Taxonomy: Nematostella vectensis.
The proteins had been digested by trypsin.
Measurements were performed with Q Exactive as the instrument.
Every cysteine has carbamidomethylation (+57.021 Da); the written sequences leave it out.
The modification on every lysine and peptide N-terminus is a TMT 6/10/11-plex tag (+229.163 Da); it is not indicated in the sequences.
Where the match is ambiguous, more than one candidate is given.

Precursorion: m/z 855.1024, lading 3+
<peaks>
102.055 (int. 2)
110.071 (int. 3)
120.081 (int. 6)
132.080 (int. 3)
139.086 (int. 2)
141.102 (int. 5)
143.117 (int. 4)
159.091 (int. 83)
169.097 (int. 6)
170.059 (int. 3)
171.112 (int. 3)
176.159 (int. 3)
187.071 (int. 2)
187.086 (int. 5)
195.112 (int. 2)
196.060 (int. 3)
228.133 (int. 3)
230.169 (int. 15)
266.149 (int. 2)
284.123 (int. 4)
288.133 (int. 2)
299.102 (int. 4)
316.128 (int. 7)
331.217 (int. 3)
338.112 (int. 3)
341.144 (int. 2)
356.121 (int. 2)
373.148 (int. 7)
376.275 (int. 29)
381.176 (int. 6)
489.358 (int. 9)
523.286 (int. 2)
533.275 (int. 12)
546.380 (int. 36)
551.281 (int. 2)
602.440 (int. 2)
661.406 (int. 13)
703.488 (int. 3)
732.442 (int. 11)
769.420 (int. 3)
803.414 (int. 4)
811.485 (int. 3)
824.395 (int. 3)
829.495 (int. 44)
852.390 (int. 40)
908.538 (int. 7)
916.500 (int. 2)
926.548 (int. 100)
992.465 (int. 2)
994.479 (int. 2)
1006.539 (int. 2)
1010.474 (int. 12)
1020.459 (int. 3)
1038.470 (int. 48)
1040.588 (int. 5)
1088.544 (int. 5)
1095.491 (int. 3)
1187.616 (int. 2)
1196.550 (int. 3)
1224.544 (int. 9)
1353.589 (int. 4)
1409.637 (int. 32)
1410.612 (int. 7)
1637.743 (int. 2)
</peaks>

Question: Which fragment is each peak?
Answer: 376.275 [y1], 489.358 [y2], 546.380 [y3], 661.406 [y4], 732.442 [y5], 829.495 [y6], 926.548 [y7], 1040.588 [y8], 331.217 [b1], 533.275 [b3], 852.390 [b6], 1038.470 [b7], 1224.544 [b8], 1353.589 [b9], 1410.612 [b10], 1637.743 [b12], 811.485 [y6-H2O], 908.538 [y7-H2O], 1020.459 [b7-H2O], 824.395 [a6], 1010.474 [a7], 1196.550 [a8], 141.102 [int(PA-CO)], 143.117 [int(GL-CO)], 169.097 [int(PA)], 171.112 [int(GL)], 187.071 [int(EG)], 195.112 [int(PP)], 228.133 [int(LN)], 266.149 [int(PPA)], 284.123 [int(PAD)], 288.133 [int(WE-CO)], 316.128 [int(WE)], 341.144 [int(PADG)], 373.148 [int(WEG)], 381.176 [int(PPAD)], 551.281 [int(PPADGI)], 102.055 [imm(E)], 120.081 [imm(F)], 159.091 [imm(W)], 230.169 [intact tag]

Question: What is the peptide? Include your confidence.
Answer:
#1 TSDGDFWWEGLNPPADGIK: confident, 99%

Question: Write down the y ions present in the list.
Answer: y1, y2, y3, y4, y5, y6, y7 and y8.

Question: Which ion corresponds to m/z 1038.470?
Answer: Peak at m/z 1038.470, assigned b7: the first 7 residues (TSDGDFW), charge 1+.